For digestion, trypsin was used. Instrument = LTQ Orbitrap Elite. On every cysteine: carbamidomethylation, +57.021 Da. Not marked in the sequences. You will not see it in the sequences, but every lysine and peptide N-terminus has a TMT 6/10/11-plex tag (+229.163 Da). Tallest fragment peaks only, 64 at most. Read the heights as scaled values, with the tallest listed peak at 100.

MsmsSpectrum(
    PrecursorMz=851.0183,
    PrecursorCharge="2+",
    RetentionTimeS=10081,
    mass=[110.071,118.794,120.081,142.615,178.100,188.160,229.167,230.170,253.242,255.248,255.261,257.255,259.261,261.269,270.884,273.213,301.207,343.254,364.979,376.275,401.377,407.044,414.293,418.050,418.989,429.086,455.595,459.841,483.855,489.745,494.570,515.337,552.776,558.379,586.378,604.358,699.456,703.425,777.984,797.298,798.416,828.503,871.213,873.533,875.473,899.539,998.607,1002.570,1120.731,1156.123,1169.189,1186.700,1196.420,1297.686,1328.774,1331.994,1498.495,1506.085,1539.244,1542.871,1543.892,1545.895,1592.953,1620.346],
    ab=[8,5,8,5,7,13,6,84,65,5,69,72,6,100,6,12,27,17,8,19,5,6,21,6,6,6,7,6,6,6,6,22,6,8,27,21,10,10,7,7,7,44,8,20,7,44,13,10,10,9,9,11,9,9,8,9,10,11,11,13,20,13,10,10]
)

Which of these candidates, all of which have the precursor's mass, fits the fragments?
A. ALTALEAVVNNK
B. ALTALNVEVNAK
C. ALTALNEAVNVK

Candidate A: ALTALEAVVNNK. Ion matches (b and y): 14 for A, 8 for B and 8 for C.

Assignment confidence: 99%
Ion assignments: intact tag at 230.170, a1 at 273.213, b1 at 301.207, y1 at 376.275, b2 at 414.293, b3 at 515.337, a4 at 558.379, b4 at 586.378, y3 at 604.358, b5 at 699.456, y4 at 703.425, b6 at 828.503, y6 at 873.533, b7 at 899.539, b8 at 998.607, y7 at 1002.570, y9 at 1186.700